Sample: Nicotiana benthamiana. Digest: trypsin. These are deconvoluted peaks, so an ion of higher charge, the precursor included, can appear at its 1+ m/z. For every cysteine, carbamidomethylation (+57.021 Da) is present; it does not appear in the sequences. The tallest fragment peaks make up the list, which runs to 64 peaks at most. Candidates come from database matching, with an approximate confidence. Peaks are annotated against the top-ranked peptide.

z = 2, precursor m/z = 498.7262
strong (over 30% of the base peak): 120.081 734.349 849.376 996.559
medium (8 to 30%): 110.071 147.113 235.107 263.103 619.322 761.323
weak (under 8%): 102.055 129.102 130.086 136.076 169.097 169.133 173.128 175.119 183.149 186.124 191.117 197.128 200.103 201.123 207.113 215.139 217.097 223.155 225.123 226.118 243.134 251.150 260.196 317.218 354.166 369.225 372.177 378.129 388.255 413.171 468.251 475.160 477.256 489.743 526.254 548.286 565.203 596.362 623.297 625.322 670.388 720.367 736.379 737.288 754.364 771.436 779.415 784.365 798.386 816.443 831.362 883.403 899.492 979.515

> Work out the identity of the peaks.
imm F at 120.081, y(1)-H2O at 129.102, y(1)-NH3 at 130.086, y(1) at 147.113, a(2) at 235.107, y(2) at 260.196, b(2) at 263.103, y(3) at 317.218, b(3) at 378.129, y(4) at 388.255, y(5) at 548.286, y(6) at 619.322, y(7) at 734.349, y(8)-H2O at 831.362, y(8) at 849.376

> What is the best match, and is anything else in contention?
FDDACAGLK [0.99]

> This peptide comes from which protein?
Replication factor C subunit 2 (LOC104220498, A0A1U7VXI4, Nicotiana sylvestris), residues 253 to 261.

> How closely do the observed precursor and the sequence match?
Referenced to the computed m/z of 498.7264, the error is -0.4 ppm.

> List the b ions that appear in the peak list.
b2 and b3.

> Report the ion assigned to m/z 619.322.
The ion y(6) gives the peak at m/z 619.322; it corresponds to the last 6 residues (ACAGLK), charge 1+.